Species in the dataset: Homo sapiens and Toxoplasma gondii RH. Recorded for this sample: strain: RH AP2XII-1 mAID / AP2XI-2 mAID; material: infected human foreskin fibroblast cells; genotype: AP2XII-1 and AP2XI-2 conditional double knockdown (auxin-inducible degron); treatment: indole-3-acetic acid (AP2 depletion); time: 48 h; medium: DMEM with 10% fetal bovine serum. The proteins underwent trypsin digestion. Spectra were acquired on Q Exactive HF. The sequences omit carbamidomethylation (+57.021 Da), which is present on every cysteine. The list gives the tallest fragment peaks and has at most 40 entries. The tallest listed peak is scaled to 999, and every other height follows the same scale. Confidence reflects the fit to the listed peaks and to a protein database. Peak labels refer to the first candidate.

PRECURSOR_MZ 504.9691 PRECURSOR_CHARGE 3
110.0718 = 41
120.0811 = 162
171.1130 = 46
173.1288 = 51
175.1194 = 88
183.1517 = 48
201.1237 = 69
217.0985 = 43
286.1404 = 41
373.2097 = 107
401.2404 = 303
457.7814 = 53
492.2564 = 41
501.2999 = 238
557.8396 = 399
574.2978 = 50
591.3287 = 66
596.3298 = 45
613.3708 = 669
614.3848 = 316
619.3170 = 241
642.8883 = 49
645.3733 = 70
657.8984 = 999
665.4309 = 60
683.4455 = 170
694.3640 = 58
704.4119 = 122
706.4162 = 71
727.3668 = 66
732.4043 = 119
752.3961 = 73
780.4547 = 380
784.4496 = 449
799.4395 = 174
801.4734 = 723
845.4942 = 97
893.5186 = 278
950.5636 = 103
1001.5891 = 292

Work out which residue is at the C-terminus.
R, that is, arginine.

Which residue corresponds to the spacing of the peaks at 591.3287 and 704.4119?
Measured gap 113.0832 versus residue mass 113.0841: a match to leucine or isoleucine (L/I).

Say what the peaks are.
175.1194	y1 +R
591.3287	y4 +YRP
704.4119	y5 +L
801.4734	y6 +P
401.2404	y6++
457.7814	y7++ +L
1001.5891	y8 +S
501.2999	y8++
557.8396	y9++ +I
614.3848	y10++ +L
657.8984	y11++ +S
706.4162	y12++ +P
286.1404	b3 +TPS
784.4496	y6-NH3
171.1130	a2
173.1288	int SL-CO
201.1237	int SL

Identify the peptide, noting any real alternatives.
TPSLISLPLYRPR
P(correct): 99%

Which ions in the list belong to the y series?
y1, y4, y5, y6, y7, y8, y9, y10, y11 and y12.